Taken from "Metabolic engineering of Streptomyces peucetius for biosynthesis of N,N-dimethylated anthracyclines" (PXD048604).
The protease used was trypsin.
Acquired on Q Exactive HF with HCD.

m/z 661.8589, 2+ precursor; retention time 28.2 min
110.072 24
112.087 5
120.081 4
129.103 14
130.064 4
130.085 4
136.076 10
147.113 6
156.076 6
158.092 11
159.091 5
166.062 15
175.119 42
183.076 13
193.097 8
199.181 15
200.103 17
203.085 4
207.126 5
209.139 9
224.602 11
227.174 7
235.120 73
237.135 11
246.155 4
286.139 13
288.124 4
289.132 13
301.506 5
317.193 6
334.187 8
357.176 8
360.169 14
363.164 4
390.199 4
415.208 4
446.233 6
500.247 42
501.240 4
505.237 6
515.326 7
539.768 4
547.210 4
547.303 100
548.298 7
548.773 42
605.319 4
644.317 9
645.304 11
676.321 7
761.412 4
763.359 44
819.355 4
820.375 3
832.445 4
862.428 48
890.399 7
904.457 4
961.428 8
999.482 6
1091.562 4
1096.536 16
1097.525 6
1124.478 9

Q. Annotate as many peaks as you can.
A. y1 (175.12) | y2 (246.16) | y3 (317.19) | y4 (446.23) | y6 (676.32) | y7 (763.36) | y8 (862.43) | y9 (999.48) | y9^2+ (500.25) | y10 (1096.54) | y10^2+ (548.77) | y11^2+ (605.32) | b2 (227.17) | y1-NH3 (158.09) | y10-H2O^2+ (539.77) | a2 (199.18) | internal-PHV (334.19) | Imm-H (110.07) | Imm-R-NH3 (112.09)

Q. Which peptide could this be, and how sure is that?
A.
* ILPHVSTEEAAR, probability 99%

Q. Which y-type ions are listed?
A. y1, y2, y3, y4, y6, y7, y8, y9, y10 and y11.